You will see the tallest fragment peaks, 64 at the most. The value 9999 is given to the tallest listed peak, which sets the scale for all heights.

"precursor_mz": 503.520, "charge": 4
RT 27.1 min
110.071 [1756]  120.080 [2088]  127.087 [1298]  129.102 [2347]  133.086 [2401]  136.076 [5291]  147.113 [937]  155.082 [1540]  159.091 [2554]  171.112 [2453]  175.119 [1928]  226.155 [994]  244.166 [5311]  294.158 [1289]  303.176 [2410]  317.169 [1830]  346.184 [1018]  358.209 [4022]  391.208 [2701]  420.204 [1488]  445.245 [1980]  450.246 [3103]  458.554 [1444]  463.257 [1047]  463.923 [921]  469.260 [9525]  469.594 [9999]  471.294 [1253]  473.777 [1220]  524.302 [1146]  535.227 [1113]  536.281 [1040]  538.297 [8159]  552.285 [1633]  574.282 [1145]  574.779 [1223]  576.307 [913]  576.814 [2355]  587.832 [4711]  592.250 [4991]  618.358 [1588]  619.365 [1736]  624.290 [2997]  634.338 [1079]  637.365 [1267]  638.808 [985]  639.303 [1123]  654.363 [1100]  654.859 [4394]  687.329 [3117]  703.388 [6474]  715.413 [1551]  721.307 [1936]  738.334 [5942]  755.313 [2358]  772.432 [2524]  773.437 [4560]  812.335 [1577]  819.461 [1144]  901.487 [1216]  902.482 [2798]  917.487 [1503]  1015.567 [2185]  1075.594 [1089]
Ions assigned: 175.119 -> y1 +R, 303.176 -> y2 +Q, 450.246 -> y3 +F, 624.290 -> y4 +C(pam), 738.334 -> y5 +N, 473.777 -> b9^2+, 1075.594 -> b10 +E, 538.297 -> b10^2+, 587.832 -> b11^2+ +V, 637.365 -> b12^2+ +V, 463.257 -> b13^3+ +N, 721.307 -> y5-NH3, 110.071 -> H immonium, 120.080 -> F immonium
First choice: IQHKPGTLAEVVNC(pam)FQR
Confidence: strong
PTMs: propionamide on C14
Cleavages seen: 8 of 16
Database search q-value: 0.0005
Protein: Bifunctional chorismate mutase/prephenate dehydratase (Amuc_0009, B2UL67)
Position in protein: 308-324
Observed mass: 2010.051 Da

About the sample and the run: Species sampled: Akkermansia muciniphila ATCC BAA-835. Conditions of this sample: strain: MucT (ATCC BAA-835); material: cells; medium: basal medium; treatment: vehicle control; time: 12 h. Cleaved with trypsin. Instrument: Orbitrap Exploris 480 (fragmentation by HCD).